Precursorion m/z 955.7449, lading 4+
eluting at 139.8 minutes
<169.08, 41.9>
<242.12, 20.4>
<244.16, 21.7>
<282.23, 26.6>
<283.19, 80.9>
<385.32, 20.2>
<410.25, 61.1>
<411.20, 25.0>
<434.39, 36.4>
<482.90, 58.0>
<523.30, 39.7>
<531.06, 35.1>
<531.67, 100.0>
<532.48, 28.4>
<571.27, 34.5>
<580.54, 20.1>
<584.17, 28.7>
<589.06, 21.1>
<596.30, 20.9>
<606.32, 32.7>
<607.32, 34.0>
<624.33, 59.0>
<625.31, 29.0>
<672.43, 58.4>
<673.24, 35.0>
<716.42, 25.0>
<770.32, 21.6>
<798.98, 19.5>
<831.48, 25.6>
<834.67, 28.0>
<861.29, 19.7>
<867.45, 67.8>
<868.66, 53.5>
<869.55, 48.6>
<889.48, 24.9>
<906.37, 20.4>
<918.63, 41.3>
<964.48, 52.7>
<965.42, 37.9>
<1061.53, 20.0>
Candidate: KPSLLYEGFESPTM[Oxidation]ASVPALQLTPANPPPPEVSNPK
Posterior probability: 90%
Molecular formula: C173H271N41O54S
Cleavages seen: 9 of 35
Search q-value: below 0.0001
Observed mass: 3818.950 Da
Residues the ladder does not order: K1-E7, G8-M14, S16-T23, P24-N26, P30-N34, P35-K36
Explained peaks: 244.16 -> y_2; 434.39 -> y_8^2; 482.90 -> y_9^2; 672.43 -> y_13^2; 770.32 -> y_7; 798.98 -> b_14^2; 831.48 -> b_7; 834.67 -> b_15^2; 867.45 -> y_8; 964.48 -> y_9; 965.42 -> y_9 M+1; 1061.53 -> y_10

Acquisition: Proteins were digested with trypsin. Peptide fragmentation: HCD. Fragment tolerance: 0.5 m/z.